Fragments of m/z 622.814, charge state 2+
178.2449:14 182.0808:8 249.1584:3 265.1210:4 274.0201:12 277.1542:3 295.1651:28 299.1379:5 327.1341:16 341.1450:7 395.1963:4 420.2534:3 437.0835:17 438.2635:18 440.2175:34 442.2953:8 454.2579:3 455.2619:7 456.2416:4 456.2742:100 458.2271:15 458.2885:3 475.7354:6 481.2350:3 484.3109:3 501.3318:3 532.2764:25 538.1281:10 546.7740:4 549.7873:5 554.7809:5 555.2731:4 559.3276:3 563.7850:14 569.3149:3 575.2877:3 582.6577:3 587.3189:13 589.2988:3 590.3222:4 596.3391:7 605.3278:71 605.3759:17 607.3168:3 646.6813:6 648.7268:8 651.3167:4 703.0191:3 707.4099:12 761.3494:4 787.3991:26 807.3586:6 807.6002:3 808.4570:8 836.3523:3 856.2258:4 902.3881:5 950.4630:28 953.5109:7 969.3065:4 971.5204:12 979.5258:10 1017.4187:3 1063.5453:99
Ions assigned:
mz,ion
182.0808,y1 +Y
295.1651,y2 +L
458.2271,y3 +Y
787.3991,b7
950.4630,b8 +Y
1063.5453,b9 +L
277.1542,y2-H2O
440.2175,y3-H2O
341.1450,int PQD
ID: LPQDGLYYLY (prob. 90%)
Modified residues: none
Chemical formula: C61H85N11O17
Calculated monoisotopic mass: 1243.6125 Da
Bonds covered: 3 of 9
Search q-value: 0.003
Protein: Lymphotoxin-beta (LTB, Q06643)
Position in protein: 127-136
Organism: Homo sapiens

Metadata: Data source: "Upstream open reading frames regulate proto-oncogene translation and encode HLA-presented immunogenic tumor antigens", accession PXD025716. The sample analysed here came from Homo sapiens. Conditions of this sample: material: CD34-enriched hematopoietic progenitor cells from mobilized blood; clinical group: benign (no hematological malignancy); extract: HLA class I peptides (W6/32 immunoaffinity); method: nano-LC-MS/MS, Orbitrap Fusion Lumos, CID, positive. The experiment did not involve protease digestion of the sample. Fragmentation: CID.